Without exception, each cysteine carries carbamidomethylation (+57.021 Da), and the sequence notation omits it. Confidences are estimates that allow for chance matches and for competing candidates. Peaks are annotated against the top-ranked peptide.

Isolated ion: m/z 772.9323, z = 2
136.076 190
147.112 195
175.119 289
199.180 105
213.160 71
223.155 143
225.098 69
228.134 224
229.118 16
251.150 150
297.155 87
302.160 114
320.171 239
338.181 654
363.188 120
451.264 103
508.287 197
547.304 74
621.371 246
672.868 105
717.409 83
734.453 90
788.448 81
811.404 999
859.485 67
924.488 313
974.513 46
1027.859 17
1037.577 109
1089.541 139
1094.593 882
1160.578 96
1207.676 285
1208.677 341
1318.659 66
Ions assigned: [(175.119, "y1"), (811.404, "y7"), (924.488, "y8"), (1037.577, "y9"), (1094.593, "y10"), (1207.676, "y11"), (338.181, "b3"), (451.264, "b4"), (508.287, "b5"), (621.371, "b6"), (734.453, "b7"), (320.171, "b3-H2O"), (225.098, "int(AH(+15.99))"), (1208.677, "y11 isotope")]
First choice: IAH(+15.99)LGLLPQGQPER
How sure: long shot
Observed mass: 1543.850 Da

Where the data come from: Digestion enzyme: trypsin. Spectrometer: Q Exactive.